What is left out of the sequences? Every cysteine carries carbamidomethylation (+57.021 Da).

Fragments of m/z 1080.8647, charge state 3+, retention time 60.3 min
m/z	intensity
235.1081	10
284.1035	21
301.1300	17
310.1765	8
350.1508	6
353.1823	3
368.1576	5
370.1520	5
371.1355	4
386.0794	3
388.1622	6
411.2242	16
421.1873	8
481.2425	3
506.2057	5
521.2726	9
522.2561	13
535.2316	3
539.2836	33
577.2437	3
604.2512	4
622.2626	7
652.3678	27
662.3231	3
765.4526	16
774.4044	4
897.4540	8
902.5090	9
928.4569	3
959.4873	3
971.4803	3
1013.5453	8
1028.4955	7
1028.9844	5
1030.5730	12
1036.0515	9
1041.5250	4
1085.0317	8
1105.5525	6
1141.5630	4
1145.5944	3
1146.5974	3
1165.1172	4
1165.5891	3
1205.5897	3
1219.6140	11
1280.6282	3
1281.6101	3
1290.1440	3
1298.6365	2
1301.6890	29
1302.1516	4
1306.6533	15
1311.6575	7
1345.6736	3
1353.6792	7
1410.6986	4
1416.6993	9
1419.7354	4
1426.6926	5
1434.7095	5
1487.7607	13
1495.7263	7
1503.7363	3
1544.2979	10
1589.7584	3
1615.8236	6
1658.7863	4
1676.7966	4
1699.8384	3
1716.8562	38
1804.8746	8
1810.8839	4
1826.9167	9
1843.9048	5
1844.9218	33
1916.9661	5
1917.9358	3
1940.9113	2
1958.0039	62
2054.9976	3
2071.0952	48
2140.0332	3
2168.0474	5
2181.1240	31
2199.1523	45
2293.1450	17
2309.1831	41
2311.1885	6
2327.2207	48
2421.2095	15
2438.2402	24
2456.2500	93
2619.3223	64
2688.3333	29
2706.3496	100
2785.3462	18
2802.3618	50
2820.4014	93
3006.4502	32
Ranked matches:
1. AYWNSYEQQLLQTQADRDQHLIQTYK	near certain, 99%
Formula: C144H214N40O46
Precursor mass error: +2.7 ppm
Share of listed intensity explained: 79%
Bonds covered: 22 of 25
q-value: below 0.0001
Source protein: Dipeptidase (TPHV1_60001, A0A0B7GWY2)
Position in protein: 113-138
Residues whose order the peaks leave open: A1-Y2, A15-D16, Y25-K26
Annotation:
y22 2706.35
y23 2820.40
y20 2456.25
y21 2619.32
y16 1958.00
y23-H2O 2802.36
y17 2071.10
y19 2327.22
y18 2199.15
y19-H2O 2309.18
y14 1716.86
y15 1844.92
y4 539.28
y24 3006.45
y18-H2O 2181.12
y10 1301.69
y22-H2O 2688.33
y5 652.37
y20-H2O 2438.24
int(WN) 301.13
y3 411.22
y6 765.45
y4-NH3 522.26
y12 1487.76
y8 1030.57
y20-H2O++ 1219.61
b2 235.11
y4-H2O 521.27
y17++ 1036.05
y7 902.51
y15-H2O 1826.92
b3 421.19
y8-NH3 1013.55
y2 310.18
y22++ 1353.68
b5 622.26
int(YW) 350.15
int(WNS) 388.16
y13 1615.82
int(WNS-H2O) 370.15
y23++ 1410.70
b5-H2O 604.25
y9 isotope 1146.60
y24++ 1503.74
y14-NH3 1699.84
y9 1145.59
b4 535.23

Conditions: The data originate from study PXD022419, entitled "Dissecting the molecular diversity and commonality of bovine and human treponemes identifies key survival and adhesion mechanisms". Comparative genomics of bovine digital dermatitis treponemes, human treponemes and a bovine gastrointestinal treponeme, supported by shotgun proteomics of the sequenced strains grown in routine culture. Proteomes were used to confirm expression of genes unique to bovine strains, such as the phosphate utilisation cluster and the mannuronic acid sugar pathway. The sample: organism: Treponema phagedenis; material: cell pellet. Protease: trypsin. Mass spectrometer used: Q Exactive.